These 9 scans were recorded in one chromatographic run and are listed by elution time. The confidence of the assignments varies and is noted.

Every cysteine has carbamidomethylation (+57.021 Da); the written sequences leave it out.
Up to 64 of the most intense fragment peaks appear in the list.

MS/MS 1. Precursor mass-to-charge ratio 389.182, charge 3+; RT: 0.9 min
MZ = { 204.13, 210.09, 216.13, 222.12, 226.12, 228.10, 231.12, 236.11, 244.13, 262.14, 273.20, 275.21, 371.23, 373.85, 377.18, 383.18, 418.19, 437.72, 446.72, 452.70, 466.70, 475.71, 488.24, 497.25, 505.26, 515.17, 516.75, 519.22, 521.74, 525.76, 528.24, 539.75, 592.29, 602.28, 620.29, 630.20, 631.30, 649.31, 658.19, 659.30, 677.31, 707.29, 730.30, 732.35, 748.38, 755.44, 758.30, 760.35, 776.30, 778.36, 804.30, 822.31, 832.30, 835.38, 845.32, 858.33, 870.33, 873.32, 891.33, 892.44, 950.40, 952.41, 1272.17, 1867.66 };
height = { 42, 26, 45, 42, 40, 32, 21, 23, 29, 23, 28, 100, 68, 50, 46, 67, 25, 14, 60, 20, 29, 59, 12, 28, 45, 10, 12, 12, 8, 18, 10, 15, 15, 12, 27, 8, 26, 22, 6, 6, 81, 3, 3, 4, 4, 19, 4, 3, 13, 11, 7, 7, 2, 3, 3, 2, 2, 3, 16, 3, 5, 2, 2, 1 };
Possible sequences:
1. SKDGTGS(fo)DDKK (0.90)
Elemental formula: C45H76N14O22; Share of listed intensity explained: 46%; Backbone bonds with an ion: 9 of 10; Source protein: Microtubule-associated protein tau (MAPT, P10636); Protein positions: 382-392
Ion assignments: 275.21 = y2, 677.31 = y6, 383.18 = p-H2O+++, 475.71 = y9++, 216.13 = b2, 505.26 = y4, 466.70 = y9-H2O++, 244.13 = y4-H2O++, 620.29 = y5, 418.19 = y8++, 236.11 = b5-H2O++, 891.33 = b9, 539.75 = y10++, 776.30 = b8, 488.24 = y4-NH3, 602.28 = y5-H2O, 778.36 = y7, 528.24 = b6-H2O, 659.30 = y6-H2O, 950.40 = y9, 758.30 = b8-H2O, 835.38 = y8, 760.35 = y7-H2O, 873.32 = b9-H2O

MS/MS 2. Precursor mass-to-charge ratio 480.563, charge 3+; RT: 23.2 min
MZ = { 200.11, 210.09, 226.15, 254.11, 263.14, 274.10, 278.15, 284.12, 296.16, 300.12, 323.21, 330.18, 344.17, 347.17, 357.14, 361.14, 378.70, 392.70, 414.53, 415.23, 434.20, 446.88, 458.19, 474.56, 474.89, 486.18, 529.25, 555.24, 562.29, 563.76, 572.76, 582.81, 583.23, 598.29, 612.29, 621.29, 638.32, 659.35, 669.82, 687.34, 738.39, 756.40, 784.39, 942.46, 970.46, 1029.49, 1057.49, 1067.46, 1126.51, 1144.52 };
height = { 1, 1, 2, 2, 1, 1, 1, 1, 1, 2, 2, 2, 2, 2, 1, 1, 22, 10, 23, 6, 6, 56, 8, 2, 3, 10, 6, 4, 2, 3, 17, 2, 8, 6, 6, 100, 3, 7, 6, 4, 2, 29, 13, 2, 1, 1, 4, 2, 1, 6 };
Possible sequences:
1. TPPSS(fo)GEPPKSGDR (0.85)
2. something unlisted (0.15)
Elemental formula: C59H94N18O24; Share of listed intensity explained: 84%; Backbone bonds with an ion: 11 of 13; Source protein: Microtubule-associated protein tau (MAPT, P10636); Protein positions: 498-511
Ion assignments: 621.29 = y12++, 446.88 = y13+++, 756.40 = y7, 414.53 = y12+++, 378.70 = y7++, 572.76 = y11++, 486.18 = int. PSS(fo)GE, 583.23 = int. PPSS(fo)GE, 659.35 = y6, 1144.52 = y11, 669.82 = y13++, 434.20 = y4, 612.29 = y12-H2O++, 529.25 = y10++, 1057.49 = y10, 555.24 = b6, 563.76 = y11-H2O++, 474.89 = p-H2O+++ iso1, 562.29 = y5, 474.56 = p-H2O+++, 330.18 = y6++, 738.39 = y7-H2O, 942.46 = y9, 347.17 = y3, 323.21 = int. PPK, 300.12 = int. PSS(fo), 226.15 = int. PK, 296.16 = b3, 357.14 = int. PSS(fo)G, 1126.51 = y11-H2O, 284.12 = int. GEP, 278.15 = b3-H2O

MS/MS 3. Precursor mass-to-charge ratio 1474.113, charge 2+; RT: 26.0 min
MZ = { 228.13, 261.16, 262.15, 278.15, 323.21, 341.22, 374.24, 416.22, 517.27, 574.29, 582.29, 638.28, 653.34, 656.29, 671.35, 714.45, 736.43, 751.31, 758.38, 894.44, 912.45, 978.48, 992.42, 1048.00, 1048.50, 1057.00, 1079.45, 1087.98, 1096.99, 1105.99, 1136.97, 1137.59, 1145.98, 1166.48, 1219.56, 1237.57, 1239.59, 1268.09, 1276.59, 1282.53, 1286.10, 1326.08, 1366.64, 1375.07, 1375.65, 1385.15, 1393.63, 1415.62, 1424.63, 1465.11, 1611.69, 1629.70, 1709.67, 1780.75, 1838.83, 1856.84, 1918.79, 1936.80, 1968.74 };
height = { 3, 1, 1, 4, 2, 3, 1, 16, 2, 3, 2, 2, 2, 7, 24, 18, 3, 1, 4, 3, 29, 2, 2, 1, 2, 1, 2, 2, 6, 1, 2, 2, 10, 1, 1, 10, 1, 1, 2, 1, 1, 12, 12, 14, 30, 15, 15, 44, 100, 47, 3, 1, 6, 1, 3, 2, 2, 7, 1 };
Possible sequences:
1. TPPSSGEPPKSGDRS(ph)GYSS(ph)PGSPGTPGSR with an M+1 precursor (0.55)
2. TPPSSGEPPKSGDRSGY(ph)SS(ph)PGSPGTPGSR with an M+1 precursor (0.25)
3. TPPSSGEPPKSGDRS(ph)GYSSPGS(ph)PGTPGSR with an M+1 precursor (0.05)
4. something unlisted (0.15)
The site of the modification is ambiguous.
Source protein: Microtubule-associated protein tau (MAPT, P10636); Protein positions: 498-526
Ion assignments (top candidate): 1424.63 = p-H3PO4++, 1465.11 = p-NH3++, 1375.65 = b14-H2O, 912.45 = y10, 671.35 = y7, 416.22 = y4, 1237.57 = b13, 1145.98 = y22++, 1936.80 = b19-H3PO4, 656.29 = b7, 1096.99 = y22-H3PO4++, 1709.67 = y16, 278.15 = b3-H2O, 758.38 = y8, 894.44 = y10-H2O, 574.29 = y6, 1611.69 = y16-H3PO4, 978.48 = b10, 1048.50 = b11-NH3, 638.28 = b7-H2O, 517.27 = y5, 1136.97 = y22-H2O++, 653.34 = y7-H2O, 1079.45 = y11, 582.29 = int. PPKSGD, 323.21 = int. PPK, 262.15 = y2, 1166.48 = y12, 1219.56 = b13-H2O, 1780.75 = b17, 1968.74 = y19, 1282.53 = y25++

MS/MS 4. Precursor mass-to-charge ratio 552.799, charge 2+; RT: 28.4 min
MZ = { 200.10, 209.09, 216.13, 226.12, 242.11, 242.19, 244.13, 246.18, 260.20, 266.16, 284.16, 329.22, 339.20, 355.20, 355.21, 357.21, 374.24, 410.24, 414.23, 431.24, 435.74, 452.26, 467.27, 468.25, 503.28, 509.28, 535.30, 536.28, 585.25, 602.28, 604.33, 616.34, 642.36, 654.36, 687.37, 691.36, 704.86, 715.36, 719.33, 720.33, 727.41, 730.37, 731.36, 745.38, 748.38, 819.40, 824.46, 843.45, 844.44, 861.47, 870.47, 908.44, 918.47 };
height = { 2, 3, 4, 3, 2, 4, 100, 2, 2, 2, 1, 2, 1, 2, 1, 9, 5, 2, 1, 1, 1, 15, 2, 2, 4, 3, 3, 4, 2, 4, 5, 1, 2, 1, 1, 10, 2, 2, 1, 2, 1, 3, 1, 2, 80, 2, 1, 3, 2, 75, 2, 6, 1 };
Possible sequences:
1. SK(fo)IGSTENLK (0.85)
2. something unlisted (0.15)
Elemental formula: C46H81N13O18; Share of listed intensity explained: 80%; Backbone bonds with an ion: 8 of 9; Source protein: Microtubule-associated protein tau (MAPT, P10636); Protein positions: 575-584
Ion assignments: 244.13 = b2, 748.38 = y7, 861.47 = y8, 691.36 = y6, 357.21 = b3, 374.24 = y3, 604.33 = y5, 503.28 = y4, 216.13 = a2, 242.19 = y2-H2O, 509.28 = y9++, 843.45 = y8-H2O, 730.37 = y7-H2O, 226.12 = b2-H2O, 329.22 = a3, 260.20 = y2, 844.44 = y8-NH3, 431.24 = y8++, 731.36 = b7, 414.23 = b4, 339.20 = b3-H2O

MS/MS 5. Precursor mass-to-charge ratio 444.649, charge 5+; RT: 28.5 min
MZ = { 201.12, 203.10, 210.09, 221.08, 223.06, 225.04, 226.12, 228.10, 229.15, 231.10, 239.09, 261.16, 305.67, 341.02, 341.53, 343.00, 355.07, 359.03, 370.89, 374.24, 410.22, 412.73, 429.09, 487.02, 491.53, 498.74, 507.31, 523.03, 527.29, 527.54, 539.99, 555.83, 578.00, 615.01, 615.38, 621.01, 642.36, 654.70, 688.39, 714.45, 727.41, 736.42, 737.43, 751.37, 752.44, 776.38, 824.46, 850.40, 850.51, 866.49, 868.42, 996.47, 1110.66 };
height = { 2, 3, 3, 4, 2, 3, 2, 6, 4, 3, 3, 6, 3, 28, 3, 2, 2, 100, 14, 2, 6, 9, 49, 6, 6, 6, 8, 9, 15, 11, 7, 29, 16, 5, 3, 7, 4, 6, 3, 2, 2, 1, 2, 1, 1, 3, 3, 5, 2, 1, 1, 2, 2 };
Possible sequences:
1. IGSTEN(deam)LKHQPGGGKVQIINK (0.95)
Elemental formula: C96H163N29O31; Share of listed intensity explained: 23%; Backbone bonds with an ion: 11 of 20; Source protein: Microtubule-associated protein tau (MAPT, P10636); Protein positions: 577-597
Ion assignments: 555.83 = y11++, 578.00 = y16+++, 370.89 = y11+++, 507.31 = y10++, 621.01 = y17+++, 654.70 = y18+++, 261.16 = y2, 688.39 = y13++, 615.38 = y5, 374.24 = y3, 714.45 = y6, 1110.66 = y11, 752.44 = y14++, 866.49 = y16++

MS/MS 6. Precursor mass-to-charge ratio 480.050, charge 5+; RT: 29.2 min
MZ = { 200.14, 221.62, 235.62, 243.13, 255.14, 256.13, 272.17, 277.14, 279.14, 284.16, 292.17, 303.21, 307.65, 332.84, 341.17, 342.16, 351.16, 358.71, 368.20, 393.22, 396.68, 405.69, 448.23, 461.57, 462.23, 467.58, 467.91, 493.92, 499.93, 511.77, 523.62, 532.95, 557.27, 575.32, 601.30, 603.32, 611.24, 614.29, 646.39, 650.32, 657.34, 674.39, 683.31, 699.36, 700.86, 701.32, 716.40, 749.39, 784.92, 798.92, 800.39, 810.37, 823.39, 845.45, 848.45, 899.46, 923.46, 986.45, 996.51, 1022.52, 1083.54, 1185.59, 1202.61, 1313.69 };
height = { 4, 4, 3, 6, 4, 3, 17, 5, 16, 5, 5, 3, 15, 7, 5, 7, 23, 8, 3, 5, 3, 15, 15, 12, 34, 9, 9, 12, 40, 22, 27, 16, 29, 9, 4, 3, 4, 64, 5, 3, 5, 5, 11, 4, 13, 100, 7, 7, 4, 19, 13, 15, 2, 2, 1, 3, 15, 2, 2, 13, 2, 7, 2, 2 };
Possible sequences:
1. AKTDHGAEIVYKSPVVSGDTS(-h2o)PR (0.55)
2. AKTDHGAEIVYKSPVVSGDT(-h2o)SPR (0.30)
3. AKTDHGAEIVYKSPVVSGD(-h2o)TSPR (0.05)
The site of the modification is ambiguous.
Source protein: Microtubule-associated protein tau (MAPT, P10636); Protein positions: 701-723
Ion assignments (top candidate): 701.32 = y7, 614.29 = y6, 499.93 = b14+++, 462.23 = b9++, 557.27 = y5, 351.16 = y7++, 511.77 = b10++, 798.92 = b15++, 272.17 = y2, 532.95 = b15+++, 279.14 = y5++, 810.37 = b8, 405.69 = b8++, 923.46 = b9, 307.65 = y6++, 700.86 = b13++, 800.39 = y8, 1022.52 = b10, 683.31 = y7-H2O, 467.91 = b13+++ iso1, 467.58 = b13+++, 1185.59 = b11, 342.16 = y7-H2O++, 749.39 = b14++, 243.13 = int. EI, 292.17 = int. YK, 341.17 = b7++, 284.16 = b3-NH3, 277.14 = b5++, 657.34 = b12++, 784.92 = y15-H2O++, 200.14 = b2, 255.14 = y2-NH3, 221.62 = y4++, 396.68 = b8-H2O++, 899.46 = y9, 1313.69 = b12, 996.51 = y10, 1083.54 = y11, 848.45 = b16++

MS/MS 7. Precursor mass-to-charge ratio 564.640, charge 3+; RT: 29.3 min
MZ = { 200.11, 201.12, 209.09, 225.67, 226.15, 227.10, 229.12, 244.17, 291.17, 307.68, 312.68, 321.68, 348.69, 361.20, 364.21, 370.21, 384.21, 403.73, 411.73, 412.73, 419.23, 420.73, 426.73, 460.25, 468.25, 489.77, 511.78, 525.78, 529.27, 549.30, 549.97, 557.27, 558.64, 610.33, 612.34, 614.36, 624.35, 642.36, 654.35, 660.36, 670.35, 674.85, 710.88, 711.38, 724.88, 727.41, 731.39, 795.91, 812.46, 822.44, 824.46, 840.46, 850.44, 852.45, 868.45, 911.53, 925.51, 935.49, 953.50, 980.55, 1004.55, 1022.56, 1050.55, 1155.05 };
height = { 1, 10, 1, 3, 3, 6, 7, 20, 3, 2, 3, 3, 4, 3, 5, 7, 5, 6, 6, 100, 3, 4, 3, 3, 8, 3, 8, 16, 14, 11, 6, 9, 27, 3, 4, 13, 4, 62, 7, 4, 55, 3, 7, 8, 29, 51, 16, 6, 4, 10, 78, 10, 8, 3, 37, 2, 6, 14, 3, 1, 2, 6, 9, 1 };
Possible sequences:
1. SRTPSLPT(fo)PPTREPK (0.75)
2. S(fo)RTPSLPTPPTREPK (0.05)
3. something unlisted (0.20)
The site of the modification is ambiguous.
Source protein: Microtubule-associated protein tau (MAPT, P10636); Protein positions: 527-541
Ion assignments (top candidate): 412.73 = y7++, 824.46 = y7, 642.36 = b6, 727.41 = y6, 868.45 = b8, 724.88 = b13++, 558.64 = p-H2O+++, 244.17 = y2, 525.78 = y9++, 935.49 = y8-H2O, 529.27 = b5, 614.36 = a6, 840.46 = a8, 201.12 = int. SL, 1050.55 = y9, 850.44 = b8-H2O, 468.25 = y8-H2O++, 370.21 = b7++, 403.73 = y7-H2O++, 227.10 = int. PT(fo), 364.21 = y6++, 624.35 = b6-H2O, 660.36 = b12++, 612.34 = y5-H2O, 361.20 = b7-H2O++, 953.50 = y8, 321.68 = b6++, 312.68 = b6-H2O++, 226.15 = y2-H2O, 209.09 = int. PT(fo)-H2O

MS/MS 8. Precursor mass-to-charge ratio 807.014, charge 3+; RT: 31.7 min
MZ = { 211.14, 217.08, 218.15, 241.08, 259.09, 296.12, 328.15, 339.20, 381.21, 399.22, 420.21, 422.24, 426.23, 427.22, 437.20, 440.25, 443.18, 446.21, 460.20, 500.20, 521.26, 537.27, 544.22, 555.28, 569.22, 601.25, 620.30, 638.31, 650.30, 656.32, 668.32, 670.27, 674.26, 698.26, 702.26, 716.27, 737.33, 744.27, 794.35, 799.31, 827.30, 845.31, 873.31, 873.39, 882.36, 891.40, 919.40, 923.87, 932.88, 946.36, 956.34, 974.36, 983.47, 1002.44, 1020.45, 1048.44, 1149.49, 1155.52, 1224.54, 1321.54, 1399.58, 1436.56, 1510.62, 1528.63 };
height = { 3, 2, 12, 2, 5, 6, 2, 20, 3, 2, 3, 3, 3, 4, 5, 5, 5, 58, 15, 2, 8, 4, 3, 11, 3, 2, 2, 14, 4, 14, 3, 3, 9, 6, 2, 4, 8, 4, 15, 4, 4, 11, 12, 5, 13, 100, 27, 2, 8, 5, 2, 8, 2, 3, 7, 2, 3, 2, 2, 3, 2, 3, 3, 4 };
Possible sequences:
1. ESPLQTPTEDGS(fo)EEPGSETSDAK (0.90)
Elemental formula: C97H151N25O47; Share of listed intensity explained: 73%; Backbone bonds with an ion: 16 of 22; Source protein: Microtubule-associated protein tau (MAPT, P10636); Protein positions: 45-67
Ion assignments: 891.40 = y9, 446.21 = y9++, 339.20 = int. PLQ, 794.35 = y8, 656.32 = b6, 638.31 = b6-H2O, 882.36 = y17++, 218.15 = y2, 555.28 = b5, 932.88 = y18++, 521.26 = y5, 737.33 = y7, 1020.45 = y10, 296.12 = b3-H2O, 440.25 = int. PLQT, 443.18 = int. PTED, 437.20 = y9-H2O++, 259.09 = int. EE, 873.39 = y9-H2O, 650.30 = y6, 537.27 = b5-H2O, 427.22 = b4, 1528.63 = b14, 426.23 = int. SPLQ, 420.21 = y4, 1149.49 = y11, 211.14 = int. PL, 1002.44 = y10-H2O, 1321.54 = y13, 1436.56 = y14, 1510.62 = b14-H2O, 399.22 = a4, 500.20 = int. PTEDG, 923.87 = y18-H2O++, 217.08 = b2, 328.15 = int. PTE, 1155.52 = b11, 241.08 = int. EE-H2O, 983.47 = b9, 1399.58 = b13

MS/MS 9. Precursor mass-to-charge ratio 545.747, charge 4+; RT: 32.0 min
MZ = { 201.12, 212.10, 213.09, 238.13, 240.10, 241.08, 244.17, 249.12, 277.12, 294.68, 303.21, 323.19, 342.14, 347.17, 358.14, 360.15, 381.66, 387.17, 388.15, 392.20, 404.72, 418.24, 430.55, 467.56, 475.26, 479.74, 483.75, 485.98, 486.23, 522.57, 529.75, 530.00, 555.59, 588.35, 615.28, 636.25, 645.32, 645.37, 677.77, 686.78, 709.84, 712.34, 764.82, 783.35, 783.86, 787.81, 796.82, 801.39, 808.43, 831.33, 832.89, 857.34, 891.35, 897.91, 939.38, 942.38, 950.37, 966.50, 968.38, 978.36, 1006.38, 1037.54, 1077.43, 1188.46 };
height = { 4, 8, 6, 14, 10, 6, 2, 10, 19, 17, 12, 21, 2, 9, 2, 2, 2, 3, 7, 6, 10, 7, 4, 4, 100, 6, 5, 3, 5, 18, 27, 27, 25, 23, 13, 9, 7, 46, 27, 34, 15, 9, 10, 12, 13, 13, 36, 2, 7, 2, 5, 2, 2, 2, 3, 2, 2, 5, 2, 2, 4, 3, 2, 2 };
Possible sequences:
1. QEFE(-h2o)VM(ox)EDHAGTYGLGDRK (0.90)
Elemental formula: C93H138N26O33S; Share of listed intensity explained: 87%; Backbone bonds with an ion: 14 of 18; Source protein: Microtubule-associated protein tau (MAPT, P10636); Protein positions: 6-24
Ion assignments: 475.26 = y4, 645.37 = y6, 796.82 = b14++, 686.78 = b12++, 677.77 = b12-H2O++, 530.00 = p-CH4SO++++ iso1, 529.75 = p-CH4SO++++, 555.59 = y15+++, 588.35 = y5, 323.19 = y6++, 277.12 = int. EF, 522.57 = y14+++, 294.68 = y5++, 709.84 = y13++, 238.13 = y4++, 783.86 = y14++ iso1, 787.81 = b14-H2O++, 615.28 = b5, 783.35 = y14++, 303.21 = y2, 249.12 = int. EF-CO, 240.10 = b2-H2O, 404.72 = y7++, 636.25 = b11++, 808.43 = y7, 388.15 = b3-NH3, 645.32 = y12++, 418.24 = y3, 241.08 = b2-NH3, 392.20 = y11+++, 832.89 = y15++, 483.75 = y9++, 966.50 = y9, 1006.38 = b8, 430.55 = y12+++, 1037.54 = y10, 387.17 = b3-H2O, 939.38 = b17++, 891.35 = b7, 942.38 = b8-CH4SO, 358.14 = int. E(-h2o)VM(ox)

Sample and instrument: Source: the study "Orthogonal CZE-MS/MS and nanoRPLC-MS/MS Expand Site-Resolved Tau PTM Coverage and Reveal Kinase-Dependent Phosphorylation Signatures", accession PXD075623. Organism(s): Homo sapiens. Recombinant human tau isoforms (2N4R, 1N4R, 0N3R) were phosphorylated in vitro by different kinases (GSK3β, TTBK1, DYRK1A, CDK) or left untreated, to map kinase-specific phosphorylation, acetylation and methylation sites. Digests were analyzed by both CZE-MS/MS and nanoRPLC-MS/MS in technical triplicates, and site lists were compiled across platforms. Experimental condition: material: recombinant tau protein; treatment: GSK3β in vitro phosphorylation; tau isoform: 2N4R. Digestion of the proteins employed trypsin. Acquisition details: instrument Orbitrap Exploris 480, fragmentation HCD.